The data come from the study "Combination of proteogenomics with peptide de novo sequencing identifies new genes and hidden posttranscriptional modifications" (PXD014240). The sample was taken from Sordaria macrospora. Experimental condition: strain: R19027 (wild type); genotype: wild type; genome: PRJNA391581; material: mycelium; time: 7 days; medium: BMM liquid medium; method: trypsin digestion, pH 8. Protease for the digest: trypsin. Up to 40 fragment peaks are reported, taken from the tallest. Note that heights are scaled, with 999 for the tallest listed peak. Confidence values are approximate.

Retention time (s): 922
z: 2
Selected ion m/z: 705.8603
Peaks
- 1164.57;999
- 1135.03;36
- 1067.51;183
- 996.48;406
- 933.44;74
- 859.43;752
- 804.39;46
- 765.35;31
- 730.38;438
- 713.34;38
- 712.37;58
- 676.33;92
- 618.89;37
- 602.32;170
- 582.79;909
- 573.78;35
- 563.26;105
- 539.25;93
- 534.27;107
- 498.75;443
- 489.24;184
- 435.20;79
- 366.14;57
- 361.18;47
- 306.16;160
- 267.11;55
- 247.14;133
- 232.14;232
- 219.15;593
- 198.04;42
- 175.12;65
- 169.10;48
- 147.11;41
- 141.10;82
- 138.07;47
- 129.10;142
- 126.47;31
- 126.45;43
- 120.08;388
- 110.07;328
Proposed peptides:
- FVPAHEQIQEGR: 99%
Modified residues: none
Molecular formula: C62H95N19O19
Matched intensity: 87%
Backbone bonds with an ion: 10 of 11
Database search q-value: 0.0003
Protein match: Formate dehydrogenase (SMACR_02657, A0A8S9A2M9)
Position in protein: 212-223
Cleavage: one end was not made by the enzyme
Order not shown by the fragments: F1-V2
Explained peaks: 110.07 (imm(H)), 120.08 (imm(F)), 141.10 (internal-PA-CO), 169.10 (internal-PA), 175.12 (y1), 219.15 (a2), 232.14 (y2), 247.14 (b2), 267.11 (internal-HE), 306.16 (internal-PAH), 361.18 (y3), 435.20 (internal-PAHE), 489.24 (y4), 498.75 (y8(2+)), 534.27 (y9(2+)), 563.26 (internal-PAHEQ), 573.78 (y10-H2O(2+)), 582.79 (y10(2+)), 602.32 (y5), 712.37 (y6-H2O), 730.38 (y6), 859.43 (y7), 996.48 (y8), 1164.57 (y10)